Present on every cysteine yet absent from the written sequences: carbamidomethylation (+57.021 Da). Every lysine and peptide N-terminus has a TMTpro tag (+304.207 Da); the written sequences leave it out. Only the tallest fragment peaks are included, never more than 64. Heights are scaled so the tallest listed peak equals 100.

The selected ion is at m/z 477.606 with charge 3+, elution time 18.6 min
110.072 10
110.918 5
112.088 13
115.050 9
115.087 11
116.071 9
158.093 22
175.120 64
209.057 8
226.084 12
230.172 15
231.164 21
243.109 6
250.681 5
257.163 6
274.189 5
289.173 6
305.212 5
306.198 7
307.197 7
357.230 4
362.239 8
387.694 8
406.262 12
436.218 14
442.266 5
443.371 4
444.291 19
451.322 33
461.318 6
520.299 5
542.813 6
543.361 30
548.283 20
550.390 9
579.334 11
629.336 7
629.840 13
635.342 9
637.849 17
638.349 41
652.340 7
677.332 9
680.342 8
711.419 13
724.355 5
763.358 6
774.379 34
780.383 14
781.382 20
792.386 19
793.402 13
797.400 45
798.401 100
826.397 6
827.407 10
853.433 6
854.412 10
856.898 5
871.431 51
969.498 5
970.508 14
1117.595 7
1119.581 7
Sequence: RVPPEGSGTAR - fairly confident
Modified residues: only the fixed ones
Formula: C54[13C]7H104N18[15N]2O19
Theoretical neutral mass: 1429.7962 Da
Bonds covered: 7 of 10
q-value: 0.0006
Protein match: RIMS binding protein 2 (Rimbp2, A0A5F8MPV6)
Protein positions: 14-24
Precursor neutral mass: 1429.796 Da
Fragment assignments:
ion	m/z
immonium R-NH3	112.088
y(1)-NH3	158.093
y(1)	175.120
b(1)++	231.164
y(8)++	387.694
y(9)++	436.218
b(5)++	442.266
b(1)	461.318
b(8)++	542.813
b(2)-NH3	543.361
y(6)	548.283
y(7)	677.332
y(8)	774.379
y(9)-H2O	853.433
y(9)-NH3	854.412
y(9)	871.431
y(10)	970.508

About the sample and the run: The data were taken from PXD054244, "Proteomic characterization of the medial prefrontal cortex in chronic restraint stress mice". The sample analysed here came from Mus musculus. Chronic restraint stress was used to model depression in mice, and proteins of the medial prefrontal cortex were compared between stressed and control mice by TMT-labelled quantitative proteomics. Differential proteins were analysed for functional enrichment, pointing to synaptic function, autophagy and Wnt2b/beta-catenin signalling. The sample: material: medial prefrontal cortex. Digestion was done with trypsin. Spectra from Orbitrap Fusion Lumos.